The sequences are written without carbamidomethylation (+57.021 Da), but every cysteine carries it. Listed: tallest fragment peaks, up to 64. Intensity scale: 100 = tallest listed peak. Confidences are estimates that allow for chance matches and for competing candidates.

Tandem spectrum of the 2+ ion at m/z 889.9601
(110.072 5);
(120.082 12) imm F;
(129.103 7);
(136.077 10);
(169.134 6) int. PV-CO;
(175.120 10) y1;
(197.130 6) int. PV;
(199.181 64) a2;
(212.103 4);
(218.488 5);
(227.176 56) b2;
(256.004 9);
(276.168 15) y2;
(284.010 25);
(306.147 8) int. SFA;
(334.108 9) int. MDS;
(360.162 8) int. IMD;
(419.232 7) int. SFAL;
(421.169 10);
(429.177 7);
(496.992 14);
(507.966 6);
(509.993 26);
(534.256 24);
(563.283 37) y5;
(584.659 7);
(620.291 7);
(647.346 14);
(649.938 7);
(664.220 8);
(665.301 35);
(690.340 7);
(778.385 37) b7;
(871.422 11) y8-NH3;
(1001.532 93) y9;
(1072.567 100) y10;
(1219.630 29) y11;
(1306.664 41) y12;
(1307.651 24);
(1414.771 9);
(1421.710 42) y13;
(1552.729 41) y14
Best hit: IIMDSFALPVEGTETR
Confidence: high
Mods: none | Elemental formula: C78H127N19O26S | Monoisotopic mass: 1777.8920 Da | Intensity explained: 70% | Source protein: COP9 signalosome complex subunit 5 (COPS5, Q92905) | Location: 91-106 | Organism: Homo sapiens | Measured neutral mass: 1777.906 Da

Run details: The sample was taken from Homo sapiens. The experiment used HCD for fragmentation.